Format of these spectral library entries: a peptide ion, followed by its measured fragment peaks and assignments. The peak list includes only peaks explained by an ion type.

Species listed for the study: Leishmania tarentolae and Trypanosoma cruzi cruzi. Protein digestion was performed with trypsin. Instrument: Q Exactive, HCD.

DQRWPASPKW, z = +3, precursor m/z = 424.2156
685.367 ... 20 y6
588.314 ... 17 y5
586.273 ... 44 b4
570.306 ... 17 y5-H2O
558.278 ... 11 a4
517.278 ... 40 y4
430.246 ... 62 y3
400.193 ... 69 b3
383.167 ... 8 b3-NH3
372.200 ... 8 a3
343.189 ... 20 y6++
333.192 ... 42 y2
313.189 ... 23 SPK internal
295.177 ... 15 SPK-H2O internal
244.092 ... 19 b2
205.097 ... 16 y1
159.092 ... 100 imm W
112.087 ... 11 imm R-NH3
88.040 ... 50 a1
Confidence in the match: confident

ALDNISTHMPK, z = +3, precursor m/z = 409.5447
813.434 ... 3 y7
700.346 ... 20 y6
613.312 ... 4 y5
521.754 ... 3 y9++
512.267 ... 3 y4
457.185 ... 10 STHM internal
375.207 ... 6 y3
370.155 ... 4 THM internal
343.161 ... 5 LDN internal
326.146 ... 12 STH internal
315.168 ... 2 NIS internal
269.107 ... 5 HM internal
244.166 ... 17 y2
230.077 ... 35 DN internal
229.119 ... 4 LD internal
226.156 ... 4 y2-H2O
202.083 ... 5 DN-CO internal
201.124 ... 4 IS internal
185.128 ... 11 b2
183.113 ... 3 IS-H2O internal
157.134 ... 70 a2
147.113 ... 9 y1
130.086 ... 4 y1-NH3
129.102 ... 13 y1-H2O
110.071 ... 12 imm H
104.053 ... 13 imm M
88.040 ... 12 imm D
87.056 ... 5 imm N
86.097 ... 100 imm L/I
Confidence in the match: confident

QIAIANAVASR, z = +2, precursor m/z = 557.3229
872.496 ... 77 y9
801.457 ... 29 y8
688.375 ... 72 y7
617.338 ... 33 y6
548.319 ... 12 parent-H2O++
503.293 ... 11 y5
432.257 ... 10 y4
409.245 ... 10 b4-NH3
333.188 ... 10 y3
313.187 ... 35 b3
296.159 ... 12 b3-NH3
295.177 ... 18 b3-H2O
242.150 ... 27 b2
225.123 ... 5 b2-NH3
224.140 ... 21 b2-H2O
214.155 ... 71 a2
175.119 ... 17 y1
158.092 ... 5 y1-NH3
101.071 ... 41 a1
86.097 ... 100 imm L/I
84.045 ... 18 imm Q-NH3
Confidence in the match: confident

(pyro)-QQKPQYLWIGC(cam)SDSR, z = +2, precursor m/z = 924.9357
1481.675 ... 64 y12
1256.564 ... 25 y10
1093.515 ... 40 y9
980.426 ... 51 y8
794.356 ... 39 y7
681.261 ... 54 y6
262.149 ... 100 y2
175.118 ... 30 y1
Confidence in the match: confident

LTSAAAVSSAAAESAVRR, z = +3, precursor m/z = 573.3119
1104.576 ... 8 y11
1087.545 ... 11 y11-NH3
802.920 ... 27 y17++
752.397 ... 99 y16++
708.883 ... 24 y15++
673.364 ... 41 y14++
637.845 ... 46 y13++
602.326 ... 25 y12++
588.358 ... 9 y5
552.791 ... 22 y11++
355.197 ... 13 b4-H2O
331.162 ... 9 TSAA internal
301.150 ... 24 SAAA internal
284.161 ... 32 b3-H2O
260.124 ... 8 TSA internal
242.113 ... 13 TSA-H2O internal
230.113 ... 25 SAA internal
215.139 ... 68 b2
212.103 ... 11 SAA-H2O internal
197.128 ... 41 b2-H2O
187.144 ... 100 a2
175.119 ... 51 y1
Confidence in the match: confident